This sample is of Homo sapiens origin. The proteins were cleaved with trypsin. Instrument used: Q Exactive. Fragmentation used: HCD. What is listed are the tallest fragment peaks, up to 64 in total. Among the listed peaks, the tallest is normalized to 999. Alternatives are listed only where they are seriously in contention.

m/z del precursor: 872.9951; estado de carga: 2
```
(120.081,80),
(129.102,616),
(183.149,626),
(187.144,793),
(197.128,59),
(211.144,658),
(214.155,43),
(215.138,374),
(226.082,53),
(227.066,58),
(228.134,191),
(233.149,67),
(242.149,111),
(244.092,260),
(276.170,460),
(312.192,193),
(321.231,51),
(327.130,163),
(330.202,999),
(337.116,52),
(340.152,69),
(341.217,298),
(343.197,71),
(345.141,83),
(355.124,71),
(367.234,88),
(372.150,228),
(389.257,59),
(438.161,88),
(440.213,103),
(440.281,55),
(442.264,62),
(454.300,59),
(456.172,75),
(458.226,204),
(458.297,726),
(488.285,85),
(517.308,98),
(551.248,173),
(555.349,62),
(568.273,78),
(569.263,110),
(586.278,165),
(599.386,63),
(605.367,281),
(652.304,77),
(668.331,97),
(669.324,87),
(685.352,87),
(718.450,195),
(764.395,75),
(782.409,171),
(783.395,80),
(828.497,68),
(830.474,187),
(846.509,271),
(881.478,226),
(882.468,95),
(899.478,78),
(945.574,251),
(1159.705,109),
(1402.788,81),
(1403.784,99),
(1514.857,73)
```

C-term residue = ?
T (threonine).

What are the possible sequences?
TLQDQTLVQIFKPLT, 99%

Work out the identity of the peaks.
120.081 F immonium | 183.149 internal PL-CO | 187.144 a2 | 197.128 b2-H2O | 211.144 internal PL | 214.155 internal LQ-CO | 215.138 b2 | 228.134 internal VQ | 233.149 y2 | 242.149 internal LQ | 244.092 internal QD | 276.170 internal FK | 312.192 y3-H2O | 327.130 internal DQT-H2O | 330.202 y3 | 341.217 internal LVQ | 343.197 b3 | 345.141 internal DQT | 372.150 internal QDQ | 389.257 internal IFK | 440.213 b4-H2O | 440.281 y4-H2O | 442.264 internal QTLV | 454.300 internal LVQI | 458.226 b4 | 458.297 y4 | 488.285 internal VQIF | 517.308 internal QIFK | 568.273 b5-H2O | 586.278 b5 | 605.367 y5 | 669.324 b6-H2O | 718.450 y6 | 782.409 b7-H2O | 783.395 b7-NH3 | 828.497 y7-H2O | 846.509 y7 | 881.478 b8-H2O | 899.478 b8 | 945.574 y8 | 1159.705 y10 | 1402.788 y12 | 1403.784 y12 isotope

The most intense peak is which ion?
m/z: 330.202 | Ion: y3 | Description: the last 3 residues (PLT), charge 1+

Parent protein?
PHD finger protein 3 (PHF3, Q92576), residues 579 to 593.

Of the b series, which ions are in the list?
b2, b3, b4, b5 and b8.